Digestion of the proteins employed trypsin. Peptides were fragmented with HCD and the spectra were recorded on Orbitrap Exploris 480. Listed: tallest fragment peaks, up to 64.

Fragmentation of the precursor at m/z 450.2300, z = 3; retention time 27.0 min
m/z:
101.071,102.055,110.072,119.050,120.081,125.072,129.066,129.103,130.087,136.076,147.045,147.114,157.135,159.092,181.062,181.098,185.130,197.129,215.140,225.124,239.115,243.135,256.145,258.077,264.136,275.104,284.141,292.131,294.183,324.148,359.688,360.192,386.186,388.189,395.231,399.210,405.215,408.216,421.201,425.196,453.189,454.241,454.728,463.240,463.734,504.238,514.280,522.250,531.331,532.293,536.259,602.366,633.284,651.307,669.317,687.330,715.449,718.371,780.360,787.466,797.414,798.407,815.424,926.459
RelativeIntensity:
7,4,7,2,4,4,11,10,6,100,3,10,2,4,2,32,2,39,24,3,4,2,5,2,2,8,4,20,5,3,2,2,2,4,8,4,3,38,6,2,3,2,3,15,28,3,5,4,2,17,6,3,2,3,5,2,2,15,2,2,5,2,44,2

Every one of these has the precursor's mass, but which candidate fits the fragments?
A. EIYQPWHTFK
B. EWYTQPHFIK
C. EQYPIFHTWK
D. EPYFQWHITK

A = EIYQPWHTFK. b and y ions matched to peaks: 9 for A, 1 for B, 3 for C and 1 for D.

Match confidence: very high, 99%
Assignments: 136.076 immonium Y | 815.424 y6 | 408.216 y6^2 | 463.734 y7-17^2 | 215.140 a2 | 292.131 int(YQ) | 532.293 y4 | 718.371 y5 | 463.240 y7-18^2 | 147.114 y1 | 129.103 y1-18 | 395.231 y3 | 101.071 immonium Q | 110.072 immonium H | 130.087 y1-17 | 421.201 int(PWH) | 514.280 y4-18 | 797.414 y6-18 | 256.145 int(PW-28) | 294.183 y2 | 669.317 int(PWHTF) | 102.055 a1 | 159.092 immonium W | 284.141 int(PW) | 239.115 int(HT) | 399.210 y6-18^2 | 522.250 int(PWHT) | 388.189 b3-18 | 120.081 immonium F | 225.124 b2-18 | 324.148 int(WH) | 405.215 int(IYQ) | 926.459 y7-17 | 243.135 b2 | 425.196 int(WHT) | 264.136 int(YQ-28) | 359.688 y5^2 | 386.186 int(HTF)